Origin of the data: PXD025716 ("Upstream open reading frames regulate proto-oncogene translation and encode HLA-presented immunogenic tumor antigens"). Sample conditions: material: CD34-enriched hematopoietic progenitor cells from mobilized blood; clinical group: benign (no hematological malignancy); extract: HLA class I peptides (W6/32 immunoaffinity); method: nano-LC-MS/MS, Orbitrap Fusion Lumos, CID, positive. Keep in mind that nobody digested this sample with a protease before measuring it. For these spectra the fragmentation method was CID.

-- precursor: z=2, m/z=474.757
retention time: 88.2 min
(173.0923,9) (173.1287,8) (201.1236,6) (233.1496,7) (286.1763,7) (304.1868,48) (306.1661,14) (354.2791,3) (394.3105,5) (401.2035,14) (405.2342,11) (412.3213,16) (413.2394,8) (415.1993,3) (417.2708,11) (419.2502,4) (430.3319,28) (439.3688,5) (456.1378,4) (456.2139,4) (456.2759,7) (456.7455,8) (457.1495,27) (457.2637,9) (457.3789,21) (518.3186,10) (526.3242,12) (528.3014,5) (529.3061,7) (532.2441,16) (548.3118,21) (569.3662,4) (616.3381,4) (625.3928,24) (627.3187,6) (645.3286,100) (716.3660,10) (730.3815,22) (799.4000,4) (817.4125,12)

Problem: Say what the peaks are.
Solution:
233.1496 y_2
304.1868 y_3
417.2708 y_4
548.3118 y_5
201.1236 b_2
401.2035 b_4
532.2441 b_5
645.3286 b_6
716.3660 b_7
817.4125 b_8
286.1763 y_3-H2O
730.3815 y_7-H2O
627.3187 b_6-H2O
799.4000 b_8-H2O
173.1287 a_2
173.0923 internal AT

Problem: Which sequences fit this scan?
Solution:
- SLAEMIATL (high, 99%)

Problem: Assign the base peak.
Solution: That's b_6 at m/z 645.3286, in other words the first 6 residues (SLAEMI), charge 1+.

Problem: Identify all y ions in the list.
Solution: y2, y3, y4 and y5.

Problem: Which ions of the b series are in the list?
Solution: b2, b4, b5, b6, b7 and b8.

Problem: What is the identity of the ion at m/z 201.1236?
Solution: What appears at m/z 201.1236 is b_2, namely the first 2 residues (SL), charge 1+.